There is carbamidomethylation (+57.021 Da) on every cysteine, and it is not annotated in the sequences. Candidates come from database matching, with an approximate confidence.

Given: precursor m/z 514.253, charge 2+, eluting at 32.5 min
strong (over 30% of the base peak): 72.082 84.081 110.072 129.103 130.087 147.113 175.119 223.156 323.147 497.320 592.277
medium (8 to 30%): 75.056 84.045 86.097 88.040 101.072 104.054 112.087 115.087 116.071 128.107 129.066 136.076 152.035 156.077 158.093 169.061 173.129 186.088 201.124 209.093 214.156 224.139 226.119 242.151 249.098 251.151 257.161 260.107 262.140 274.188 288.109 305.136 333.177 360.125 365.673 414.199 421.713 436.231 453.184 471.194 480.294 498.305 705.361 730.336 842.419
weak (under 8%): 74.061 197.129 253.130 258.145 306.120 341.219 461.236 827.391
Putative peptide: GQHIMQADK
Match confidence: very high
PTMs: none; Chemical formula: C42H70N14O14S; Matched intensity: 51%; Backbone bonds with an ion: 7 of 8; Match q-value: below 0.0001; Measured neutral mass: 1026.491 Da
Annotation: {"immonium Q-NH3": 84.05, "immonium K-NH3": 84.08, "immonium L/I": 86.10, "immonium D": 88.04, "immonium Q": 101.07, "immonium M": 104.05, "immonium H": 110.07, "y1-H2O": 129.10, "y1-NH3": 130.09, "y1": 147.11, "a2": 158.09, "b2-NH3": 169.06, "b2": 186.09, "y2": 262.14, "b3-H2O": 305.14, "b3-NH3": 306.12, "b3": 323.15, "y3": 333.18, "y7(2+)": 421.71, "b4": 436.23, "y4": 461.24, "y5": 592.28, "y6": 705.36, "y7": 842.42}

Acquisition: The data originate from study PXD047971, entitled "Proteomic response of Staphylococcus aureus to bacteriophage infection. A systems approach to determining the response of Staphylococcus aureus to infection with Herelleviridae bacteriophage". In terms of species, the sample is from Staphylococcus aureus. Recorded for this sample: strain: SA191REV (sequence type 239); material: cells; medium: LB. Enzyme used for proteolysis: trypsin. Which instrument? Q Exactive HF.